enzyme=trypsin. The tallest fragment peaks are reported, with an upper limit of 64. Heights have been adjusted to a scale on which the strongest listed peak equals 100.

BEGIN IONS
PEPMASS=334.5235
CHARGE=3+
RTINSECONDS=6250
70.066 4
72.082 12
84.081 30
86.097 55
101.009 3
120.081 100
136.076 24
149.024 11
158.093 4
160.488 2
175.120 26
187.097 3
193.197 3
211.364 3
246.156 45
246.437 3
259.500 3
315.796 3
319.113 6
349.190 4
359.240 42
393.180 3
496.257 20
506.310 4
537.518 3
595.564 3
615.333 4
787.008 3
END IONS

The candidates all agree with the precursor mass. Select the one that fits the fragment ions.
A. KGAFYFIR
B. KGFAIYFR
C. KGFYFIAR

Answer C: KGFYFIAR. Per candidate, the matched b and y ions number 1 for A, 1 for B and 5 for C.

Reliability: firm
Peak labels: {"175.12": "y1", "246.16": "y2", "359.24": "y3", "506.31": "y4", "496.26": "b4", "158.09": "y1-NH3", "84.08": "imm. K-NH3", "86.10": "imm. L/I", "120.08": "imm. F", "136.08": "imm. Y"}